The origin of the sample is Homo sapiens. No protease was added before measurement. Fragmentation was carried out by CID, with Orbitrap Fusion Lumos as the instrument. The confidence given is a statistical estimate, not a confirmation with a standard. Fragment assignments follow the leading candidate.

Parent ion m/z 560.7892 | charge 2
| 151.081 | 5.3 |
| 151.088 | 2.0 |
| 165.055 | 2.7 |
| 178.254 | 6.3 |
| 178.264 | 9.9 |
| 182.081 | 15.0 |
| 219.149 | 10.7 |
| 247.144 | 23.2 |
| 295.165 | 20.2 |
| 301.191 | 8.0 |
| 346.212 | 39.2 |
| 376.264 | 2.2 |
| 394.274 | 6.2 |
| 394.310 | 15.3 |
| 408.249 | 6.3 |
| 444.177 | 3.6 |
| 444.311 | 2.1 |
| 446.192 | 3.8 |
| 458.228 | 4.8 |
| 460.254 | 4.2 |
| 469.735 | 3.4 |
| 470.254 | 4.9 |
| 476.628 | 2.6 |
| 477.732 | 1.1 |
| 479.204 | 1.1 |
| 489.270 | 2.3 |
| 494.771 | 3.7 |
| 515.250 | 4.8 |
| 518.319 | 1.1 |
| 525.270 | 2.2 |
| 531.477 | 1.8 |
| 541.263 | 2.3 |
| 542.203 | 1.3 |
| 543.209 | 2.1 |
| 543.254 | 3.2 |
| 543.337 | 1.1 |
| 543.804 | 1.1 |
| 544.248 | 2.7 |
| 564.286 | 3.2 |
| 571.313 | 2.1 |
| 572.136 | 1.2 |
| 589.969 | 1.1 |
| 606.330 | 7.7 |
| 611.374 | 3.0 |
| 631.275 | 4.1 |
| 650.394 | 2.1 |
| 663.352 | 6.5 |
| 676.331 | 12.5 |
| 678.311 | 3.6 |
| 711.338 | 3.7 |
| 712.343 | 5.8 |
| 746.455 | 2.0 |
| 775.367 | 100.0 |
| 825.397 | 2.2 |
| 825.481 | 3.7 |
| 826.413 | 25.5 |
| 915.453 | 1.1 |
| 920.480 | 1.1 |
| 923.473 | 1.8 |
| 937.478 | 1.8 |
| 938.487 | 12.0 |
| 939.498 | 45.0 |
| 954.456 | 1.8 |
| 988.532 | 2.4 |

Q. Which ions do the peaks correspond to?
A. y1 +Y 182.081, y2 +L 295.165, y3 +Y 458.228, y4 +G 515.250, y5 +Y 678.311, y6 +P 775.367, b2 +VF 247.144, b3 +V 346.212, b5 +PY 606.330, b6 +G 663.352, b7 +Y 826.413, b8 +L 939.498, a2 219.149

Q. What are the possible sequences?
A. VFVPYGYLY
Match confidence: confident, 99%
Competing matches: none

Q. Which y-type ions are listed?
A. y1, y2, y3, y4, y5 and y6.

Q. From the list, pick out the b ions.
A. b2, b3, b5, b6, b7 and b8.